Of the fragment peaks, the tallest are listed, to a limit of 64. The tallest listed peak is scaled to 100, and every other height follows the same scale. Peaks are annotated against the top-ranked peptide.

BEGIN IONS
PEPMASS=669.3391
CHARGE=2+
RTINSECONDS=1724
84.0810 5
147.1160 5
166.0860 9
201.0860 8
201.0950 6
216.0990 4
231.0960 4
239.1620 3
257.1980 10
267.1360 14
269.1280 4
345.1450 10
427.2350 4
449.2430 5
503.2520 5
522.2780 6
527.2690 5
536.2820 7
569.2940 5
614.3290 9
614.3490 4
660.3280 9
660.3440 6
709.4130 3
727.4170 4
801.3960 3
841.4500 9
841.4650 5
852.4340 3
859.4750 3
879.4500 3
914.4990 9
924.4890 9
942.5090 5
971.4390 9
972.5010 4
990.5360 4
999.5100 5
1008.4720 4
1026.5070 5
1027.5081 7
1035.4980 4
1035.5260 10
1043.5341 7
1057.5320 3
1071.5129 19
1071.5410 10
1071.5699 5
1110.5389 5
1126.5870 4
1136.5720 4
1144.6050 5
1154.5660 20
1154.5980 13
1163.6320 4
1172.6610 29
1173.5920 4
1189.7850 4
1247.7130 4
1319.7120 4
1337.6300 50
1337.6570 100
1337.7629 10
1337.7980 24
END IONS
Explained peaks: 166.0860 is y1 +F; 267.1360 is y2 +T; 852.4340 is y7; 569.2940 is y9(2+) +ER; 201.0860 is b2 +AE; 614.3290 is b5 +ERK; 727.4170 is b6 +L; 841.4500 is b7 +N; 942.5090 is b8 +T; 1071.5410 is b9 +E; 536.2820 is b9(2+); 990.5360 is y8-18; 709.4130 is b6-18; 924.4890 is b8-18; 527.2690 is b9-18(2+); 1154.5660 is b10-18; 914.4990 is a8; 660.3280 is precursor-18(2+); 84.0810 is Imm-K-17
Interpretation: AEERKLNTETF
Chance of being right: 0.99
Chemical formula: C57H92N16O21
Precursor mass error: +1.0 ppm
Explained intensity: 25%
Bonds covered: 8 of 10
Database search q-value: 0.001
Protein's organism: Homo sapiens
Residues whose order the peaks leave open: A1-E2, E3-R4

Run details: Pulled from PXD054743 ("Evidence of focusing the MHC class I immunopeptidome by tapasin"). Sample species: Homo sapiens. Recorded for this sample: strain: LCL 721.220; material: B-lymphoblast cell line; genotype: HLA-B*44:05 with tapasin; extract: MHC class I immunoaffinity purified peptides, acid eluted; fraction: 2. The spectra come from peptides that were not subjected to protease digestion. Acquired on TripleTOF 5600.